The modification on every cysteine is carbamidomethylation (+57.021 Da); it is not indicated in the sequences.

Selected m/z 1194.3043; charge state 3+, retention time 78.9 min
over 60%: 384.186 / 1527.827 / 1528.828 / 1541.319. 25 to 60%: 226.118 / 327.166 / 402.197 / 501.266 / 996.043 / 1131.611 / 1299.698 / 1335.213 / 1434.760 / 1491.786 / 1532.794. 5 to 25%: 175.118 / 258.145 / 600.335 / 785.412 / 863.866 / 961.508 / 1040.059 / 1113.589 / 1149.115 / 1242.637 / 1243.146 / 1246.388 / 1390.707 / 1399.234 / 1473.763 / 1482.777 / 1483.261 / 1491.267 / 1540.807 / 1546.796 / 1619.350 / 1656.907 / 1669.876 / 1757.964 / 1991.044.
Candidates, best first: {"[+43.0058]-SLTGVVNAQALTSAFSPHTKPWIGLAEALGTLMR": "90%"}
Intensity explained: 63%; Bond coverage: 10 of 33; From protein: D-3-phosphoglycerate dehydrogenase (PHGDH, O43175); Location: 311-344; Protein's organism: Homo sapiens; Residues the ladder does not order: S1-G4, N7-A8, Q9-L11, T12-S16, P17-K20, P21-I23, G24-L25, A26-M33
Fragment annotation:
mz,ion
175.118,y1
961.508,y9
1131.611,y11
1527.827,y14
996.043,y18++
1242.637,y23++
1491.267,y28++
1540.807,y29++
402.197,b4
501.266,b5
600.335,b6
785.412,b8
1113.589,y11-H2O
1482.777,y28-NH3++
226.118,b2-H2O
327.166,b3-H2O
384.186,b4-H2O
258.145,internal TGV
1243.146,y23++ iso1
1528.828,y14 iso1
1541.319,y29++ iso1

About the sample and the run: Sample: Homo sapiens. Sample conditions: clinical group: histologically normal; time: fetal; material: testis; extract: basic reversed-phase peptide fractionation; method: basic reversed-phase fractionation, LTQ Orbitrap Elite; fraction: 04. The proteins had been digested by trypsin. Fragmented using HCD.